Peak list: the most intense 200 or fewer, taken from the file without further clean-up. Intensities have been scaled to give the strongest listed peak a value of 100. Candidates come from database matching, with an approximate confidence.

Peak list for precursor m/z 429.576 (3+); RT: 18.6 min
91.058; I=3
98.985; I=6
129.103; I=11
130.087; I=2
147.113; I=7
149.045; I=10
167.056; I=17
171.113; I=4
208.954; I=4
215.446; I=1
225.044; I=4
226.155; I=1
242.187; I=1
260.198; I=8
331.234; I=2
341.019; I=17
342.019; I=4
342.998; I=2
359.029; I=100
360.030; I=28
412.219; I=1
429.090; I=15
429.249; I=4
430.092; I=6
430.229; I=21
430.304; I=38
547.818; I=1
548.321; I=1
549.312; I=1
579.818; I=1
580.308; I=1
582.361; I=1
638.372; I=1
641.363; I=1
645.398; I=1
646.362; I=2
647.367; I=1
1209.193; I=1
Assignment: KTEGPKPAAM(+15.99)IK 0.90
Molecular formula: C56H99N15O17S | Calculated mass: 1285.7064 Da | Matched intensity: 11% | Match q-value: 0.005 | Source protein: 60S ribosomal protein L21 (PF3D7_1426000, Q8ILK3) | Taxon: Plasmodium falciparum | Neutral mass: 1285.706 Da | Order taken from the database: T2-K6, A8-M10
Annotation: 129.103 [y1-H2O+] | 130.087 [y1-NH3+] | 147.113 [y1+] | 242.187 [y2-H2O+] | 260.198 [y2+] | 547.818 [y11-CH4SO++] | 548.321 [y11-CH4SO++ isotope] | 549.312 [y5+] | 579.818 [y11++] | 582.361 [y6-CH4SO+] | 641.363 [b6+] | 646.362 [y6+] | 647.367 [y6+ isotope]

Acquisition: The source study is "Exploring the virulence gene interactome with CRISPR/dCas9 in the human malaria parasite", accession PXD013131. The biological material was derived from Plasmodium falciparum 3D7. Recorded for this sample: strain: 3D7. Proteins were proteolysed with trypsin. Fragmentation by HCD; spectra measured on Q Exactive HF-X.